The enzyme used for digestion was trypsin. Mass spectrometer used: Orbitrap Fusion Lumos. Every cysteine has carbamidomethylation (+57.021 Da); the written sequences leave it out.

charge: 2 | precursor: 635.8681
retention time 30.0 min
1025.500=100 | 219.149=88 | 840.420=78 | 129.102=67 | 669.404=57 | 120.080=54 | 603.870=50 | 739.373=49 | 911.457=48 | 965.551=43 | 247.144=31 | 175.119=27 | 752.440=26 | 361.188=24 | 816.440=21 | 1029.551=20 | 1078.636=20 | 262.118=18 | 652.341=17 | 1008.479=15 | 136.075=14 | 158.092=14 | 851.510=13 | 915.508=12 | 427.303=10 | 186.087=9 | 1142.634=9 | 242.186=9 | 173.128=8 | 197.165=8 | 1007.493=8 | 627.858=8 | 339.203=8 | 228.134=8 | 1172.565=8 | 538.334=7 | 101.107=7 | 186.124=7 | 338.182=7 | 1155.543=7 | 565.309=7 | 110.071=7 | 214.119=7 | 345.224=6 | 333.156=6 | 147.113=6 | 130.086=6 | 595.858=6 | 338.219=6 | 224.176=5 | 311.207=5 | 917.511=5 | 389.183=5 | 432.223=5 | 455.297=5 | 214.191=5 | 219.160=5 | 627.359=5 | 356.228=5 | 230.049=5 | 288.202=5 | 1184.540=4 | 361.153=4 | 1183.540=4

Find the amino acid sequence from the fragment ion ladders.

At charge 2+, a precursor m/z of 635.8681 gives a neutral mass of 1269.722 Da.

y ions, from the C-terminus, starting at water plus a proton (19.018):
y1 175.119: +156.101 = R
y2 288.202: +113.083 = L/I
y3 345.224: +57.022 = G
y? 669.404: +324.180 = an unassigned stretch
y? 816.440: +147.036 = M(+15.99)
y? 915.508: +99.068 = V
y? 1029.551: +114.043 = N
y? 1142.634: +113.083 = L/I
Between the last y ion and the whole peptide (MH+): 128.09 = K

b series, N-terminal residue first, counted from a proton (1.007):
b2 242.186: +241.179 = a mass that would fit K + L/I
b3 356.228: +114.042 = N
b4 455.297: +99.069 = V

Reading, N- to C-terminus: KLNVM[Oxidation]{324.180}GLR (unresolved stretches are given as masses). I and L are not distinguished.

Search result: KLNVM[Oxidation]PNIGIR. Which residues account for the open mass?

PNI accounts for the 324.180 gap (calc. 324.180).
Its calculated mass is 1269.723 Da, and the precursor gives 1269.722.

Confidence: high, 99%
What each peak is:
669.40,y6
603.87,precursor-CH4SO++
965.55,y9-CH4SO
175.12,y1
752.44,y7-CH4SO
816.44,y7
1029.55,y9
1078.64,y10-CH4SO
158.09,y1-NH3
851.51,y8-CH4SO
915.51,y8
427.30,a4
1142.63,y10
242.19,b2
339.20,b3-NH3
538.33,b5-CH4SO
101.11,a1
345.22,y3
338.22,b3-H2O
224.18,b2-H2O
455.30,b4
214.19,a2
627.36,precursor-NH3++
356.23,b3
288.20,y2
Probable second peptide in the scan: VFNATSSNIYR (2+, m/z 636.32): b2 247.14, y2 338.18, b3 361.19, b4 432.22, y4 565.31, y5 652.34, y6 739.37, y7 840.42, y8 911.46, y9 1025.50, y10 1172.57